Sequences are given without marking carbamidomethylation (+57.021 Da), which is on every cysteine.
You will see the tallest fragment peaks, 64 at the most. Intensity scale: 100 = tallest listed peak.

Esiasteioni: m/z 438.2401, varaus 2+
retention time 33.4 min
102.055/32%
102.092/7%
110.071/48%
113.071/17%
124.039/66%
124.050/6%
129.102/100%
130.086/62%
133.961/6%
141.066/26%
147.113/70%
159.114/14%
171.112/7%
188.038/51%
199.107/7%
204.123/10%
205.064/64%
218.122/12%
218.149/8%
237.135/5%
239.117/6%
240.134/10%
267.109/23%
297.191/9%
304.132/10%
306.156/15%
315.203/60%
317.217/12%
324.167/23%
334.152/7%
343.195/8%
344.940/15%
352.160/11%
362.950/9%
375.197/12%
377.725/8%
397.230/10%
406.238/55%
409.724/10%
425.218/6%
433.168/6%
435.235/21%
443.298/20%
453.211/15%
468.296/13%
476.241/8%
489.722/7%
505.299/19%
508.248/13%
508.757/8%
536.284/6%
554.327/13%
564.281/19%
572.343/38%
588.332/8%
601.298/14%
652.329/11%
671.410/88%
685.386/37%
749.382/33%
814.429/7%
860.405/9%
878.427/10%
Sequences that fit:
- GM(ox)VEKPAK, probability 0.90
Modifications: oxidation on M2
Chemical formula: C37H66N10O12S
Calculated monoisotopic mass: 874.4582 Da
Measured neutral mass: 874.466 Da
Order not fixed by the main ion series: none
Interpreted peaks: 147.11: y1 +K, 218.15: y2 +A, 315.20: y3 +P, 443.30: y4 +K, 572.34: y5 +E, 671.41: y6 +V, 409.72: y7++ +M(ox), 205.06: b2 +GM(ox), 304.13: b3 +V, 129.10: y1-H2O, 130.09: y1-NH3, 297.19: y3-H2O, 554.33: y5-H2O, 377.73: y7-CH4SO++, 141.07: b2-CH4SO, 240.13: b3-CH4SO, 406.24: precursor-CH4SO++, 102.06: imm E

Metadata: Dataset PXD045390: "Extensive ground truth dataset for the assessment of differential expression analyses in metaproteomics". The digesting enzyme was trypsin. Instrument = Orbitrap Exploris 480; fragmentation = HCD.